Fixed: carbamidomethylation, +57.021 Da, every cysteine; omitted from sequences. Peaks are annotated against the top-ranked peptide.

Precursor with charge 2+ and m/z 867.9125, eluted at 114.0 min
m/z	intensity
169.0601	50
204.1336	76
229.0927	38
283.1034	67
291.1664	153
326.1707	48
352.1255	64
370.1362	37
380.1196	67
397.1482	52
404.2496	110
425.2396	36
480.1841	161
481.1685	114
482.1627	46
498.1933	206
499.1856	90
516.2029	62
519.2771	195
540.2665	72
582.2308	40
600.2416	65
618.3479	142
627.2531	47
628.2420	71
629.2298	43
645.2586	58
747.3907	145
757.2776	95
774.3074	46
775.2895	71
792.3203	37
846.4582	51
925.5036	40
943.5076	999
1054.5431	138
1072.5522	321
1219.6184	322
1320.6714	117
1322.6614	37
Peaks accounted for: y2 +GK = 204.1336, y3 +S = 291.1664, y4 +L = 404.2496, y5 +D = 519.2771, y6 +V = 618.3479, y7 +E = 747.3907, y8 +V = 846.4582, y9 +P = 943.5076, y10 +E = 1072.5522, y11 +F = 1219.6184, y12 +T = 1320.6714, b5 = 516.2029, b7 +FE = 792.3203, y9-18 = 925.5036, y10-18 = 1054.5431, b2-18 = 169.0601, b3-18 = 283.1034, b4-18 = 397.1482, b5-18 = 498.1933, b5-17 = 499.1856, b6-18 = 645.2586, b7-18 = 774.3074, b7-17 = 775.2895, internal NN = 229.0927, internal EPV = 326.1707, internal PVEV = 425.2396, internal PVEVD = 540.2665
Candidate peptides:
1. EGNNTFEPVEVDLSGK (0.99)
Molecular formula: C74H115N19O29; Theoretical neutral mass: 1733.8108 Da; Precursor mass error: -0.2 ppm; Explained intensity: 81%; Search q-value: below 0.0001; Protein: Uncharacterized protein aq_2144 (aq_2144, O67900); Protein positions: 44-59; Measured neutral mass: 1733.810 Da

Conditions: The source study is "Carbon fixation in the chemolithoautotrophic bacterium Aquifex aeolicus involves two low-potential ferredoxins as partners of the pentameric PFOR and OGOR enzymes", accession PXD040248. Material from Aquifex aeolicus was analysed. The sample was digested using trypsin. Tandem mass spectra were obtained on Q Exactive by means of HCD fragmentation.